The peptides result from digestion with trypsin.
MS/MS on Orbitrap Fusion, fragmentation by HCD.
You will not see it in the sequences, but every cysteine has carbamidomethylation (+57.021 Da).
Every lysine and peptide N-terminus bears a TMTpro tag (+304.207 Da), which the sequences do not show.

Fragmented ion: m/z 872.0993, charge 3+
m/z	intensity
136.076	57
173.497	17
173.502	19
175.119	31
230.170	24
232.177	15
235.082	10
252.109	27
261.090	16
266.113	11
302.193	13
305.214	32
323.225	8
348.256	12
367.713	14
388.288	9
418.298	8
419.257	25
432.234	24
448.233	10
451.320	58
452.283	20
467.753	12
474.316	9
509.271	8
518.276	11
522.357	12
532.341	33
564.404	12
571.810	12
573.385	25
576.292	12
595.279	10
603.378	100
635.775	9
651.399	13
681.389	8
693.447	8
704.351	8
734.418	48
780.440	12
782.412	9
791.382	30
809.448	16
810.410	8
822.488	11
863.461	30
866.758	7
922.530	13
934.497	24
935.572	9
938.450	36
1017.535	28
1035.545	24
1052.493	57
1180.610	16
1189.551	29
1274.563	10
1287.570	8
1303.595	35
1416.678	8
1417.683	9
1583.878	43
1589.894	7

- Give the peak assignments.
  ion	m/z
y1	175.119
y3	448.233
y4	576.292
y5	704.351
y6	791.382
y7	938.450
y8	1052.493
y9	1189.551
y9^2+	595.279
y10	1303.595
y11	1416.678
b1	419.257
b2	532.341
b3	603.378
b4	734.418
b5	863.461
b6	934.497
b7	1035.545
b7-H2O	1017.535
int NH	252.109
int ME	261.090
imm. Y	136.076
whole tag	305.214
y11 iso1	1417.683

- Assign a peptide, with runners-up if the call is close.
  NLAMEATYINHNFSQQCLR - 0.99

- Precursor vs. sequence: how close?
  A theoretical m/z of 872.0990 puts the error at +0.3 ppm.

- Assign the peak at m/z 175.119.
  The ion at m/z 175.119 is y1, corresponding to the last residue (R), charge 1+.

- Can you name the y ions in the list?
  y1, y3, y4, y5, y6, y7, y8, y9, y10 and y11.